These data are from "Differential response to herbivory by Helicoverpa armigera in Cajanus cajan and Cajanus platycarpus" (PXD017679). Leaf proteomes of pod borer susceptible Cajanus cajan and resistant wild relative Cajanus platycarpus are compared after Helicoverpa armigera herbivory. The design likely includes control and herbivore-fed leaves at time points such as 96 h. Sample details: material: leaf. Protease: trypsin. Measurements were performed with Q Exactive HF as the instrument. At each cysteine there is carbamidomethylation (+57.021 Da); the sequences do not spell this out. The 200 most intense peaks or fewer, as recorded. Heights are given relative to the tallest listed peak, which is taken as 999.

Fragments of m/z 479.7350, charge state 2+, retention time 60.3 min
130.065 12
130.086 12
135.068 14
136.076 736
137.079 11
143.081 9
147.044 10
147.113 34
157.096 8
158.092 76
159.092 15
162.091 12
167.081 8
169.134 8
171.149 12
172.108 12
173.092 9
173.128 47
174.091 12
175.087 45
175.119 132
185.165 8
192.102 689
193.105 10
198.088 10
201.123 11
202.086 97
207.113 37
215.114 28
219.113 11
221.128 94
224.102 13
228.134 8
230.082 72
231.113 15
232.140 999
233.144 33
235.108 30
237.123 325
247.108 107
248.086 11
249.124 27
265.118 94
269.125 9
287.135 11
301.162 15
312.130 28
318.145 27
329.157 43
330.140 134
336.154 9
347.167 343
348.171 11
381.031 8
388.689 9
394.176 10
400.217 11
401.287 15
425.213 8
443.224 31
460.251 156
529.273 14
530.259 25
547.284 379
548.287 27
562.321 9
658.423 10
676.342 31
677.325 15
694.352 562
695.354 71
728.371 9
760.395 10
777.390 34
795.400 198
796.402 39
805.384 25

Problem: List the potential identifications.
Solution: {"YTFSLN(+0.98)GR": "confident, 99%"}

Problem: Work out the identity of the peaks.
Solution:
232.140 y2
136.076 imm(Y)
694.352 y6
547.284 y5
347.167 y3
237.123 a2
795.400 y7
460.251 y4
330.140 y3-NH3
175.119 y1
247.108 b2-H2O
221.128 internal-TF-CO
265.118 b2
158.092 y1-NH3
695.354 y6 iso1
173.128 internal-SL-CO
329.157 y3-H2O
796.402 y7 iso1
207.113 internal-FS-CO
777.390 y7-H2O
233.144 y2 iso1
676.342 y6-H2O
443.224 y4-NH3
235.108 internal-FS
215.114 y2-NH3
318.145 internal-TFS-H2O
548.287 y5 iso1
249.124 internal-TF
530.259 y5-NH3
231.113 internal-TF-H2O
677.325 y6-NH3
529.273 y5-H2O
137.079 imm(Y) iso1
348.171 y3 iso1
201.123 internal-SL
394.176 b3-H2O
336.154 internal-TFS